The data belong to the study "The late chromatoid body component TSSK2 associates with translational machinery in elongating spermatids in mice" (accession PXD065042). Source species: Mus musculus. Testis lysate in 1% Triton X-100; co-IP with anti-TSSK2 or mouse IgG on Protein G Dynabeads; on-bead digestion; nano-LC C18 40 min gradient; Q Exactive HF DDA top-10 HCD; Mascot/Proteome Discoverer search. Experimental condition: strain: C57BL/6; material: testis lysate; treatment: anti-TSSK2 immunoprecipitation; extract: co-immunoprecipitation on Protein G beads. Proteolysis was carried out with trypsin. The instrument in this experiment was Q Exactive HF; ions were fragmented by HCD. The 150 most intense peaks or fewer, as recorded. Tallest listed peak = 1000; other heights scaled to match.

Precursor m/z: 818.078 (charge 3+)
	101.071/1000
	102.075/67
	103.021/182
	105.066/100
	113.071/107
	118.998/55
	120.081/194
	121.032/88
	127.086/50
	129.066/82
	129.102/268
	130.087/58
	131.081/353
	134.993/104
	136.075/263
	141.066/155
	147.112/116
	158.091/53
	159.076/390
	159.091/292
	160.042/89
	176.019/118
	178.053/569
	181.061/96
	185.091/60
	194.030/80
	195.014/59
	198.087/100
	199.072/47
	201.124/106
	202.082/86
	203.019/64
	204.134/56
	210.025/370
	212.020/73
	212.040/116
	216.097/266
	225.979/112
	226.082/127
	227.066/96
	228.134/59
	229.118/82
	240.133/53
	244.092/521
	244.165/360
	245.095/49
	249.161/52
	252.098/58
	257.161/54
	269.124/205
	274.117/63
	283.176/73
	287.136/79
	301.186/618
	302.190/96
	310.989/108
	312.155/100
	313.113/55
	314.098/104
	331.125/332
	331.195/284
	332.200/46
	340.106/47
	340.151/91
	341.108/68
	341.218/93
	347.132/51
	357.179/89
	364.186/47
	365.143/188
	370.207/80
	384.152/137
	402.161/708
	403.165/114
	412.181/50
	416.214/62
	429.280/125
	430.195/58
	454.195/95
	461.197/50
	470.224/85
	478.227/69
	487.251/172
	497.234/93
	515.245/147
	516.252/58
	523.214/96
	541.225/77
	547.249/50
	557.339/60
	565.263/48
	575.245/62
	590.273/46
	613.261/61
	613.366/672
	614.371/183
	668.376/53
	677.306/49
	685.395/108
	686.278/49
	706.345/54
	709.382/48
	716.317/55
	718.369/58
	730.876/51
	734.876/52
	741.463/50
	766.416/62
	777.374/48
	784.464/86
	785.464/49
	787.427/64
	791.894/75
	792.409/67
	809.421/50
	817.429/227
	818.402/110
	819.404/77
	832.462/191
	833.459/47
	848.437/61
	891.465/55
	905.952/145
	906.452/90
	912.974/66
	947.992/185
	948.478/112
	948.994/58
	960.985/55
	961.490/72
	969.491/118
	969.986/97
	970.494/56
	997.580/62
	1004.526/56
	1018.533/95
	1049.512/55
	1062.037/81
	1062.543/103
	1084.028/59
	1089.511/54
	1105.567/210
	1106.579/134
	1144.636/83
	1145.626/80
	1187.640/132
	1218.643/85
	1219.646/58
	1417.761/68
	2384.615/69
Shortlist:
#1 ASQDINSYLSWFQQK[Carbamyl]PGKSPK [highly likely, 85%]
#2 something else [less likely, 15%]
Mods: carbamylation on K15 | Molecular formula: C110H166N30O34 | Calculated mass: 2451.2183 Da | Intensity explained: 44% | Bond coverage: 12 of 20 | Precursor neutral mass: 2451.212 Da | Stretches of unproven order: A1-S2, N6-S7, L9-W11, F12-Q14, P16-K18
Ion assignments:
imm Q 101.071
imm Q iso1 102.075
imm F 120.081
y1-H2O+ 129.102
y1-NH3+ 130.087
a2+ 131.081
imm Y 136.075
b2-H2O+ 141.066
y1+ 147.112
b2+ 159.076
imm W 159.091
y2+ 244.165
b3-H2O+ 269.124
int. PGK 283.176
b3+ 287.136
int. SQD-H2O 313.113
int. SQD 331.125
y3+ 331.195
y3+ iso1 332.200
int. NSY-H2O 347.132
int. QDI 357.179
int. SYL 364.186
int. NSY 365.143
int. PGKS 370.207
b4-H2O+ 384.152
b4+ 402.161
b4+ iso1 403.165
int. DINS 430.195
int. INSY 478.227
a5+ 487.251
b5-H2O+ 497.234
b5+ 515.245
b5+ iso1 516.252
int. WFQQ 590.273
y6+ 613.366
y6+ iso1 614.371
b7+ 716.317
y7+ 784.464
y7+ iso1 785.464
y13++ 787.427
y16-NH3++ 960.985
y16-NH3++ iso1 961.490
y16++ 969.491
y16++ iso1 969.986
y16++ iso2 970.494
y10+ 1187.640